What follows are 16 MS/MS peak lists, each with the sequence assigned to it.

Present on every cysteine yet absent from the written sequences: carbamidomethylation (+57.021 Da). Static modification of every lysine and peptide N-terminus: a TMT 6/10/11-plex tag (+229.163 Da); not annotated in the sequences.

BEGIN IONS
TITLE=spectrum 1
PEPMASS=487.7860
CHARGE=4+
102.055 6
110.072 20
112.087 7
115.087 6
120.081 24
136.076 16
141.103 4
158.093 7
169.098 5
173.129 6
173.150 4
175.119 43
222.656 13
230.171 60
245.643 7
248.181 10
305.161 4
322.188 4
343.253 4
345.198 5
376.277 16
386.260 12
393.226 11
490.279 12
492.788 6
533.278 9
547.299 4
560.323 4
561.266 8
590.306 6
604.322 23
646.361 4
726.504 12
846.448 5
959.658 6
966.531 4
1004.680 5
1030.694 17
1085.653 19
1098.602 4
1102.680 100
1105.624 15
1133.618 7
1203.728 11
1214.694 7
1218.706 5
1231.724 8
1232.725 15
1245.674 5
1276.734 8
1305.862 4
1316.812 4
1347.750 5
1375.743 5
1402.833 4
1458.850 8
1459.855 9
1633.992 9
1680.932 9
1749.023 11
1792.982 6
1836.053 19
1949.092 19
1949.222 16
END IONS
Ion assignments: 175.119 y1; 322.188 y2; 393.226 y3; 490.279 y4; 245.643 y4++; 547.299 y5; 604.322 y6; 846.448 y8; 1102.680 b5; 1231.724 b6; 1458.850 b9; 158.093 y1-NH3; 305.161 y2-NH3; 726.504 b2-NH3; 1085.653 b5-NH3; 1214.694 b6-NH3; 1203.728 a6; 102.055 imm(E); 112.087 imm(R-NH3); 120.081 imm(F); 230.171 cleaved tag; 1459.855 b9 isotope
Proposed peptides:
* RKPFDEIGGPAFR	0.99
Molecular formula: C84[13C]8H144N22[15N]2O22 | Theoretical neutral mass: 1947.1096 Da | Precursor mass error: +2.7 ppm | Share of listed intensity explained: 52% | Cleavages seen: 8 of 12

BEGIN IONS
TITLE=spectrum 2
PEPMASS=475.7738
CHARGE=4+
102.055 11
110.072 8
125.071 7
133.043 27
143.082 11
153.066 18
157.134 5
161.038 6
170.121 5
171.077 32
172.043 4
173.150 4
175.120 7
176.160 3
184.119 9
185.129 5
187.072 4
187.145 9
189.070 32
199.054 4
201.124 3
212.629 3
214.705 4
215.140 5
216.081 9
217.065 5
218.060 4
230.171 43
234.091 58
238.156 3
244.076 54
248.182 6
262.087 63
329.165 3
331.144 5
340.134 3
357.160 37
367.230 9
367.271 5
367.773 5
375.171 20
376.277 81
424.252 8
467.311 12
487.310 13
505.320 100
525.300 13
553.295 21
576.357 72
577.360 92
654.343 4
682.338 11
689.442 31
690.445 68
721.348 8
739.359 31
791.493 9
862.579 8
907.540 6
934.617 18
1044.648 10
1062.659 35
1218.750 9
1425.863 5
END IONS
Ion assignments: 376.277 y1; 367.271 y2++; 862.579 y3; 467.311 y4++; 1062.659 y5; 1218.750 y7; 367.230 b1; 184.119 b1++; 424.252 b2; 212.629 b2++; 553.295 b3; 682.338 b4; 739.359 b5; 1044.648 y5-H2O; 721.348 b5-H2O; 525.300 a3; 654.343 a4; 102.055 imm(E); 110.072 imm(H); 230.171 cleaved tag
Proposed peptides:
* HGEEGVEAEKK	0.99
Molecular formula: C74[13C]12H141N18[15N]3O26 | Theoretical neutral mass: 1899.0670 Da | Precursor mass error: -0.5 ppm | Share of listed intensity explained: 28% | Cleavages seen: 10 of 10

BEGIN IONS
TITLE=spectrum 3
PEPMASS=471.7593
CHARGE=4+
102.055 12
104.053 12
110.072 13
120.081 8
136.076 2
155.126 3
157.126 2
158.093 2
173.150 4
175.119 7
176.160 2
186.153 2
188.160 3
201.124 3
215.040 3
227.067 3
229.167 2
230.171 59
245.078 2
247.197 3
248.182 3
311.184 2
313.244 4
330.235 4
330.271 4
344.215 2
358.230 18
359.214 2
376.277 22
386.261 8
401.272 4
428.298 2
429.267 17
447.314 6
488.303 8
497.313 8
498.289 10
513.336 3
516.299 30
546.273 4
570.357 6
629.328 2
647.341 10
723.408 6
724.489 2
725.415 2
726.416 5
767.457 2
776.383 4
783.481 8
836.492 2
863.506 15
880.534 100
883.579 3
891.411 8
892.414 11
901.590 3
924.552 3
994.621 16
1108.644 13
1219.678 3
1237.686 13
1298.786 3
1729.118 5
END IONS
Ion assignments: 376.277 y1; 513.336 y2; 570.357 y3; 783.481 y5; 880.534 y6; 497.313 y7++; 1108.644 y8; 1237.686 y9; 358.230 b1; 429.267 b2; 516.299 b3; 647.341 b4; 776.383 b5; 891.411 b6; 863.506 y6-NH3; 1219.678 y9-H2O; 498.289 b3-H2O; 629.328 b4-H2O; 330.235 a1; 401.272 a2; 488.303 a3; 227.067 internal ED-H2O; 245.078 internal ED; 311.184 internal PGR; 102.055 imm(E); 104.053 imm(M); 110.072 imm(H); 230.171 cleaved tag
Proposed peptides:
* QASMEDIPGRGHK	0.99
Molecular formula: C74[13C]8H136N22[15N]2O24S | Theoretical neutral mass: 1883.0089 Da | Precursor mass error: -0.4 ppm | Share of listed intensity explained: 74% | Cleavages seen: 11 of 12

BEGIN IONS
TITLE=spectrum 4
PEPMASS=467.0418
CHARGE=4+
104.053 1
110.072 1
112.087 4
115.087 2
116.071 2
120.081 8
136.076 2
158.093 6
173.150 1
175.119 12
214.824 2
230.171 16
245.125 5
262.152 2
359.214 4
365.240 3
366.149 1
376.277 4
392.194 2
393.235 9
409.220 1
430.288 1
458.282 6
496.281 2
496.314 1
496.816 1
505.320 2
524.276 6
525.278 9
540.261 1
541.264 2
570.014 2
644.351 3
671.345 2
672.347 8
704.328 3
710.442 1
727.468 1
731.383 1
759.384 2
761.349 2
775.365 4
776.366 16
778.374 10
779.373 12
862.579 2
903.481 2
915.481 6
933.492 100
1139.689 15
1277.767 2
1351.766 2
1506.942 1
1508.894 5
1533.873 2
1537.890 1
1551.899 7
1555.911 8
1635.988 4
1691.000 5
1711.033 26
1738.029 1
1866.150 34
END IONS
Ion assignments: 376.277 y1; 505.320 y2; 862.579 y3; 496.314 y4++; 1506.942 y8; 359.214 b1; 458.282 b2; 727.468 b4; 1277.767 y6-NH3; 710.442 b4-NH3; 430.288 a2; 112.087 imm(R-NH3); 120.081 imm(F); 230.171 cleaved tag
Proposed peptides:
* EVIRFEKEK	0.90
Molecular formula: C77[13C]12H148N17[15N]3O22 | Theoretical neutral mass: 1864.1391 Da | Precursor mass error: -0.5 ppm | Share of listed intensity explained: 13% | Cleavages seen: 7 of 8

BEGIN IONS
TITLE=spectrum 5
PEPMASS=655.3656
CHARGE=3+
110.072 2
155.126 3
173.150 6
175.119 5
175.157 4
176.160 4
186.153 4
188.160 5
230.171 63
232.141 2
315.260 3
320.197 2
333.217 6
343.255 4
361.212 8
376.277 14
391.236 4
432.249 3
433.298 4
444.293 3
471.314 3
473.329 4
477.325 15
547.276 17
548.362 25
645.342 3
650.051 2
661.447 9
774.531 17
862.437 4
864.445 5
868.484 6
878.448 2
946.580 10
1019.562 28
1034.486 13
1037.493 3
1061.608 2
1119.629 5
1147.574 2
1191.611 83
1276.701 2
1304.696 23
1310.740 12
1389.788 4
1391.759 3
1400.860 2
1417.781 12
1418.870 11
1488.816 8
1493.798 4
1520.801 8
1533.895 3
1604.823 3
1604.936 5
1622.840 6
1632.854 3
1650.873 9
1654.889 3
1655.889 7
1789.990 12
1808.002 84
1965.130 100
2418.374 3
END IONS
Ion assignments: 175.119 y1; 232.141 y2; 444.293 y4; 343.255 b1; 471.314 b2; 1391.759 b8; 1520.801 b9; 1789.990 b12; 1604.823 y12-NH3; 315.260 a1; 230.171 cleaved tag
Proposed peptides:
* IQCGCSVKEVLGR	0.90
Molecular formula: C77[13C]8H148N22[15N]2O24S2 | Theoretical neutral mass: 1963.0749 Da | Precursor mass error: +0.0 ppm | Share of listed intensity explained: 15% | Cleavages seen: 6 of 12

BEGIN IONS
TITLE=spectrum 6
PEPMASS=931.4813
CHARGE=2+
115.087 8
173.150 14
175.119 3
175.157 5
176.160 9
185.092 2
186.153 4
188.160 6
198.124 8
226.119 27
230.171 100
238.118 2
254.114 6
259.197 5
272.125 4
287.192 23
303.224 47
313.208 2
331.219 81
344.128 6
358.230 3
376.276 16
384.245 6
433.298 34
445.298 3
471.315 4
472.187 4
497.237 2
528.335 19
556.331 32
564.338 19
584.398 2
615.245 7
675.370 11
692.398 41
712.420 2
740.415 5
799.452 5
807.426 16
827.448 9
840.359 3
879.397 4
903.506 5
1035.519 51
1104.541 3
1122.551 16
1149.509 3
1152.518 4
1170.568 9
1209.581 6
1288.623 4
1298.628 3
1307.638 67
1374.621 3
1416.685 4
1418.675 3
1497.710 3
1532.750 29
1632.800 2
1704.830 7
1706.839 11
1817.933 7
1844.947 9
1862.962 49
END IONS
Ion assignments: 376.276 y1; 433.298 y2; 564.338 y3; 692.398 y4; 807.426 y5; 1035.519 y7; 1122.551 y8; 1209.581 y9; 331.219 b1; 556.331 b3; 740.415 b5; 827.448 b6; 1170.568 b9; 1298.628 b10; 675.370 y4-NH3; 1104.541 y8-H2O; 1288.623 y10-H2O; 1416.685 y11-H2O; 303.224 a1; 528.335 a3; 712.420 a5; 799.452 a6; 185.092 internal PS; 198.124 internal PQ-CO; 226.119 internal PQ; 254.114 internal PSS-H2O; 272.125 internal PSS; 344.128 internal PMD; 472.187 internal PMDQ; 497.237 internal PQPSS; 615.245 internal PSSPMD; 230.171 cleaved tag
Proposed peptides:
* TPQPSSPMDQMGK	0.99
Molecular formula: C73[13C]8H134N18[15N]2O25S2 | Theoretical neutral mass: 1860.9480 Da | Precursor mass error: +0.1 ppm | Share of listed intensity explained: 66% | Cleavages seen: 10 of 12

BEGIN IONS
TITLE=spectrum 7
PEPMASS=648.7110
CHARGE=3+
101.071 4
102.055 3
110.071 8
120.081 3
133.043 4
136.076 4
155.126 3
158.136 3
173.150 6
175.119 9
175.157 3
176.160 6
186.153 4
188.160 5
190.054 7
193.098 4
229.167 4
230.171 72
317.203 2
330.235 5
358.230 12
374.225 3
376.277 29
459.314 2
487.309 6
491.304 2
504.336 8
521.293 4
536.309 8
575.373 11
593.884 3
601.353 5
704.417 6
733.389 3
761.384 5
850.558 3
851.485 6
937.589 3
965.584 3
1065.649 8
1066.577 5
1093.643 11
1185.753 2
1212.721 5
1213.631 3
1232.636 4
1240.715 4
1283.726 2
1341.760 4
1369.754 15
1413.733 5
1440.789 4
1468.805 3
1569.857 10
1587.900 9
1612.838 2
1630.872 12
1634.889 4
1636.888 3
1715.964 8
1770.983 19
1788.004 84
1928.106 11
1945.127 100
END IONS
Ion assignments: 376.277 y1; 504.336 y2; 575.373 y3; 704.417 y4; 851.485 y5; 1066.577 y7; 358.230 b1; 521.293 b2; 965.584 b4; 1093.643 b5; 1240.715 b6; 1369.754 b7; 1440.789 b8; 487.309 y2-NH3; 330.235 a1; 850.558 a3; 937.589 a4; 1065.649 a5; 1212.721 a6; 1341.760 a7; 101.071 imm(Q); 102.055 imm(E); 120.081 imm(F); 136.076 imm(Y); 230.171 cleaved tag
Proposed peptides:
* QYKSQFEAQK	0.99
Molecular formula: C80[13C]12H145N18[15N]3O24 | Theoretical neutral mass: 1943.1085 Da | Precursor mass error: +1.4 ppm | Share of listed intensity explained: 38% | Cleavages seen: 9 of 9

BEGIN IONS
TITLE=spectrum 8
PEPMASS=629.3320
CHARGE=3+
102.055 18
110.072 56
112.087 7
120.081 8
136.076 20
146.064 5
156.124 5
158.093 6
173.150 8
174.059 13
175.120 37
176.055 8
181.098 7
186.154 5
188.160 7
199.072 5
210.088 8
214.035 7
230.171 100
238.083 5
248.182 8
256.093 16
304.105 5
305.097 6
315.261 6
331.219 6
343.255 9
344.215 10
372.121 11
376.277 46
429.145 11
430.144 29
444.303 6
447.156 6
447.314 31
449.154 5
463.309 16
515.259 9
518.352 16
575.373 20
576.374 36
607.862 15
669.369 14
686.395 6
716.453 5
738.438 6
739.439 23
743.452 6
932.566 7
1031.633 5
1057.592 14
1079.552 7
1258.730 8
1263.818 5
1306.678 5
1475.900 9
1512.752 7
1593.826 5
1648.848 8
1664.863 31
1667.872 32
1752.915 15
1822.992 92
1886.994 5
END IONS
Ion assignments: 376.277 y1; 463.309 y2; 344.215 b1; 686.395 b3; 716.453 y5-CH4SO; 669.369 b3-NH3; 112.087 imm(R-NH3); 136.076 imm(Y); 230.171 cleaved tag
Proposed peptides:
* NWRPYCGM[Oxidation]LSK	0.90
Molecular formula: C78[13C]8H134N20[15N]2O21S2 | Theoretical neutral mass: 1884.9744 Da | Precursor mass error: -0.1 ppm | Share of listed intensity explained: 23% | Cleavages seen: 4 of 10

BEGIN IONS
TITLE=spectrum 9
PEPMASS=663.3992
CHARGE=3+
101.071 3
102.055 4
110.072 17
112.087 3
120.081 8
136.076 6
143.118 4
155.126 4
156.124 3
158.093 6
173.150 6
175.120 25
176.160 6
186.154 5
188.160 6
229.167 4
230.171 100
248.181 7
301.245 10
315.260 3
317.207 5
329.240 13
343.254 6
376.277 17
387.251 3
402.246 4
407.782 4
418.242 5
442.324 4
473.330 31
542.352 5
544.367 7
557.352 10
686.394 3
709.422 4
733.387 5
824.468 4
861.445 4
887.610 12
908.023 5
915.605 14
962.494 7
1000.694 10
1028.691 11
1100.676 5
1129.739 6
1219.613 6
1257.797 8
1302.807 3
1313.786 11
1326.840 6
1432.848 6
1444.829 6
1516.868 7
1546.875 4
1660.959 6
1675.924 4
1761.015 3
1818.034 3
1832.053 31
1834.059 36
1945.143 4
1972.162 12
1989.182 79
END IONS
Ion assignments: 376.277 y1; 473.330 y2; 544.367 y3; 1302.807 y8; 1546.875 y10; 329.240 b1; 442.324 b2; 557.352 b3; 686.394 b4; 1100.676 b6; 1313.786 b8; 1444.829 b9; 301.245 a1; 102.055 imm(E); 230.171 cleaved tag
Proposed peptides:
* VLDEGKVNMAPK	0.99
Molecular formula: C80[13C]12H157N18[15N]3O24S | Theoretical neutral mass: 1987.1745 Da | Precursor mass error: +0.7 ppm | Share of listed intensity explained: 34% | Cleavages seen: 9 of 11

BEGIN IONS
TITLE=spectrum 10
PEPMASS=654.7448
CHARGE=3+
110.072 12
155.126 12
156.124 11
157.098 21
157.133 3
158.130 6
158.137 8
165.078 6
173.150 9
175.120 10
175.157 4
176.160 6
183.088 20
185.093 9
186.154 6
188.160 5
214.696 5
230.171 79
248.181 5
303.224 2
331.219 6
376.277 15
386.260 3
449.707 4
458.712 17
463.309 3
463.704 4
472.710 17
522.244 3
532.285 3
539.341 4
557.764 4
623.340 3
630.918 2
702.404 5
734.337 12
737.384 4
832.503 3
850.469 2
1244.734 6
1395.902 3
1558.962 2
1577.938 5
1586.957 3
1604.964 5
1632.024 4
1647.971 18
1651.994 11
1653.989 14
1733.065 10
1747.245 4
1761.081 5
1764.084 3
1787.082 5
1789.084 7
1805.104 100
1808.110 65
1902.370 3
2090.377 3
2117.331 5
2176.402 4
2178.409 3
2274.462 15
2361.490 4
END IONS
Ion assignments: 376.277 y1; 539.341 y2; 702.404 y3; 1632.024 y7; 331.219 b1; 630.918 b5++; 1586.957 b7; 303.224 a1; 1558.962 a7; 230.171 cleaved tag
Proposed peptides:
* TTNKKYYK	0.90
Molecular formula: C80[13C]16H156N16[15N]4O22 | Theoretical neutral mass: 1961.2121 Da | Precursor mass error: +0.2 ppm | Share of listed intensity explained: 19% | Cleavages seen: 4 of 7

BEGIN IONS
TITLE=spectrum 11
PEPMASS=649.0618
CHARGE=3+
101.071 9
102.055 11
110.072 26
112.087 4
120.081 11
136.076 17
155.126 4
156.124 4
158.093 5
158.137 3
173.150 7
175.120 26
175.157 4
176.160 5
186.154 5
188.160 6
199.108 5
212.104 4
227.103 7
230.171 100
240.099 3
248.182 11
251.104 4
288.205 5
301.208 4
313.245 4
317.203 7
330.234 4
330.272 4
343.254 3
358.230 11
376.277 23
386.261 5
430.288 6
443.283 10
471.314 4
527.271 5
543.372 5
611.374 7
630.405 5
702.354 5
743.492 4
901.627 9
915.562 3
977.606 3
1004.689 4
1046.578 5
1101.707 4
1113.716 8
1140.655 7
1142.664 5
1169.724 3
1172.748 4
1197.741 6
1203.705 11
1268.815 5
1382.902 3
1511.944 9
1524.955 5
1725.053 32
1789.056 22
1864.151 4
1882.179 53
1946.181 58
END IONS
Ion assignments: 175.120 y1; 358.230 b1; 471.314 b2; 1268.815 b7; 158.093 y1-NH3; 1169.724 y8-CH4SO; 330.234 a1; 101.071 imm(Q); 102.055 imm(E); 112.087 imm(R-NH3); 230.171 cleaved tag
Proposed peptides:
* QIQLAQKLEIM[Oxidation]R	0.90
Molecular formula: C80[13C]8H155N21[15N]2O23S | Theoretical neutral mass: 1944.1596 Da | Precursor mass error: +2.0 ppm | Share of listed intensity explained: 27% | Cleavages seen: 4 of 11

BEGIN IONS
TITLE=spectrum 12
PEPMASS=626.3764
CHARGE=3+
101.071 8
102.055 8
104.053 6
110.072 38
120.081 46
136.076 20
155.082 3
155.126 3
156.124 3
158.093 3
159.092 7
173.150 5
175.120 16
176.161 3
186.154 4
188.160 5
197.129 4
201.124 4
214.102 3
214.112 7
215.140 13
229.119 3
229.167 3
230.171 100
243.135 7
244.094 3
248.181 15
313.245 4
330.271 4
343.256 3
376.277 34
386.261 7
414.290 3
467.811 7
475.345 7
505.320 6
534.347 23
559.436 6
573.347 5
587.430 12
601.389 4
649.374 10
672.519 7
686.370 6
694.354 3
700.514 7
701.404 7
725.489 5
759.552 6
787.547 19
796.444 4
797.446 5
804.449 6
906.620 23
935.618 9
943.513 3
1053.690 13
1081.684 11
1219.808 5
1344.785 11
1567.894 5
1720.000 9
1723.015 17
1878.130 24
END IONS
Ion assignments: 376.277 y1; 534.347 y3; 649.374 y4; 796.444 y5; 943.513 y6; 587.430 b1; 700.514 b2; 787.547 b3; 467.811 b4++; 1081.684 b5; 559.436 a1; 672.519 a2; 759.552 a3; 1053.690 a5; 120.081 imm(F); 230.171 cleaved tag
Proposed peptides:
* KLSFFFDGTK	0.99
Molecular formula: C82[13C]12H144N15[15N]3O21 | Theoretical neutral mass: 1876.1067 Da | Precursor mass error: +0.4 ppm | Share of listed intensity explained: 45% | Cleavages seen: 8 of 9

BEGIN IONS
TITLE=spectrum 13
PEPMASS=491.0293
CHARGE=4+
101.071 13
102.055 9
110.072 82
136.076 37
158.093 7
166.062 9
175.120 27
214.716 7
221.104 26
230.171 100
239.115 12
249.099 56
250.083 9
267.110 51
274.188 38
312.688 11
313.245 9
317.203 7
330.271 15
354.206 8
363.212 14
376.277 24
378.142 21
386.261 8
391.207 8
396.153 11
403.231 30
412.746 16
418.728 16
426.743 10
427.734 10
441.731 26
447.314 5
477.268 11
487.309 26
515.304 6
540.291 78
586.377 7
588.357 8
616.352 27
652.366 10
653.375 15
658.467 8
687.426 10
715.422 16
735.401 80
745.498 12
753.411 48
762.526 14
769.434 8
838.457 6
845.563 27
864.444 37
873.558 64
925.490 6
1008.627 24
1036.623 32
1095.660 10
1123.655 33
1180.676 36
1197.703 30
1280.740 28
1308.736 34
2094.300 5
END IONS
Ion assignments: 175.120 y1; 274.188 y2; 403.231 y3; 540.291 y4; 653.375 y5; 838.457 y7; 925.490 y8; 658.467 b2; 745.498 b3; 873.558 b4; 1036.623 b5; 1123.655 b6; 1180.676 b7; 1308.736 b8; 158.093 y1-NH3; 845.563 a4; 1008.627 a5; 1095.660 a6; 1280.740 a8; 101.071 imm(Q); 102.055 imm(E); 110.072 imm(H); 136.076 imm(Y); 230.171 cleaved tag
Proposed peptides:
* AKSQYSGQLHEVR	0.99
Molecular formula: C80[13C]8H143N23[15N]2O25 | Theoretical neutral mass: 1960.0896 Da | Precursor mass error: -0.8 ppm | Share of listed intensity explained: 51% | Cleavages seen: 11 of 12

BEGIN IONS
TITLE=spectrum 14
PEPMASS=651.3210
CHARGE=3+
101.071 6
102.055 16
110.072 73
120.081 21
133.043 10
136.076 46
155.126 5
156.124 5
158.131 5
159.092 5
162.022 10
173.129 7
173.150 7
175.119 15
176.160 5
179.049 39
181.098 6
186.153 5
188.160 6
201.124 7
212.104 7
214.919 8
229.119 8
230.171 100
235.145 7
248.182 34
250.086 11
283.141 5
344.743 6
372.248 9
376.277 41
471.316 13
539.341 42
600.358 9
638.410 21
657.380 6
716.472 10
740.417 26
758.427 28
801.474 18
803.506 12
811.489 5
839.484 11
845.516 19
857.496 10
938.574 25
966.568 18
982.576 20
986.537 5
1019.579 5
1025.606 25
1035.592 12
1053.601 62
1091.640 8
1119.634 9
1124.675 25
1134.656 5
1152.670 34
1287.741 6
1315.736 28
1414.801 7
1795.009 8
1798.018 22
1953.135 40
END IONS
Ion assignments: 179.049 y1; 250.086 y2; 372.248 b2; 471.316 b3; 600.358 b4; 657.380 b5; 758.427 b6; 857.496 b7; 986.537 b8; 740.417 b6-H2O; 839.484 b7-H2O; 102.055 imm(E); 133.043 imm(C(cam)); 230.171 cleaved tag
Proposed peptides:
* AAVEGTVEAGATVESTAC	0.90
Molecular formula: C77[13C]4H135N20[15N]O32S | Theoretical neutral mass: 1950.9407 Da | Precursor mass error: +0.2 ppm | Share of listed intensity explained: 26% | Cleavages seen: 9 of 17

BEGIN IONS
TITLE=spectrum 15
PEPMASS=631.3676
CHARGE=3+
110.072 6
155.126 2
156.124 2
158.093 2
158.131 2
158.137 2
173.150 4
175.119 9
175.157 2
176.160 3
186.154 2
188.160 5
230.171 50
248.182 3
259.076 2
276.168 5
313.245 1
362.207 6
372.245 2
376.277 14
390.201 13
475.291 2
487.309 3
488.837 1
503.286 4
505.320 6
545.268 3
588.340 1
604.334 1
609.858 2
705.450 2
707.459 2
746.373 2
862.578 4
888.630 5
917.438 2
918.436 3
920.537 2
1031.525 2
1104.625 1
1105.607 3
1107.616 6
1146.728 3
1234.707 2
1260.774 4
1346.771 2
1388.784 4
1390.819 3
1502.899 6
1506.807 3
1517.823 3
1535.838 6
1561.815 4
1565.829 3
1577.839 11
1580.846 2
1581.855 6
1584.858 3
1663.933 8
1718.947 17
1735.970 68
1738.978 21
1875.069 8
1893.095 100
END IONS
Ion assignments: 376.277 y1; 505.320 y2; 862.578 y3; 1146.728 y6; 1260.774 y7; 1502.899 y9; 390.201 b1; 503.286 b2; 746.373 b4; 917.438 b6; 487.309 y2-H2O; 362.207 a1; 475.291 a2; 604.334 a3; 230.171 cleaved tag
Proposed peptides:
* CLENGNLKEK	0.90
Molecular formula: C73[13C]12H145N18[15N]3O24S | Theoretical neutral mass: 1891.0806 Da | Precursor mass error: +0.2 ppm | Share of listed intensity explained: 25% | Cleavages seen: 8 of 9

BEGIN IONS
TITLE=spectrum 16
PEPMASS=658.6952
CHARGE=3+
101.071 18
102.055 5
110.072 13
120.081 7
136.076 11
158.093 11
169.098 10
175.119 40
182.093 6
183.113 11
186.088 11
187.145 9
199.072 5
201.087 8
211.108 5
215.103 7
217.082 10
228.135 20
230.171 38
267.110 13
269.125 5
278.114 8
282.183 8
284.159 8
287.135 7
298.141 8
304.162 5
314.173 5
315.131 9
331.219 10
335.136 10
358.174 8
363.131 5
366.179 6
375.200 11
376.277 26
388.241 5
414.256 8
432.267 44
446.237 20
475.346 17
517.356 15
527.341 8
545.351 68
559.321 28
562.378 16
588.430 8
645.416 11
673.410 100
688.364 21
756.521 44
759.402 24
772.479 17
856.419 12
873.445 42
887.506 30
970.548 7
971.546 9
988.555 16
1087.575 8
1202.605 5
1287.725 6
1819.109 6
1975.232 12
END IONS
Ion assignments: 175.119 y1; 304.162 y2; 375.200 y3; 446.237 y4; 559.321 y5; 688.364 y6; 759.402 y7; 873.445 y8; 1087.575 y10; 1202.605 y11; 331.219 b1; 432.267 b2; 545.351 b3; 673.410 b4; 772.479 b5; 887.506 b6; 988.555 b7; 158.093 y1-NH3; 287.135 y2-NH3; 358.174 y3-NH3; 856.419 y8-NH3; 414.256 b2-H2O; 527.341 b3-H2O; 970.548 b7-H2O; 517.356 a3; 645.416 a4; 186.088 internal NA; 199.072 internal DT-H2O; 201.087 internal AE; 215.103 internal VD; 217.082 internal DT; 228.135 internal QV; 314.173 internal AEL; 315.131 internal NAE; 101.071 imm(Q); 102.055 imm(E); 230.171 cleaved tag
Proposed peptides:
* TTLQVDTLNAELAAER	0.99
Molecular formula: C81[13C]4H145N22[15N]O30 | Theoretical neutral mass: 1973.0632 Da | Precursor mass error: +0.3 ppm | Share of listed intensity explained: 71% | Cleavages seen: 15 of 15

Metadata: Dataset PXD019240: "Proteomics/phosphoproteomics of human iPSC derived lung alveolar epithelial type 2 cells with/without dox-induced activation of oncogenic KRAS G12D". Sampled organism(s): Homo sapiens. The proteins underwent trypsin digestion. The peptides were measured on Q Exactive HF-X. Charge deconvolution was applied to those fragments whose charge was readable.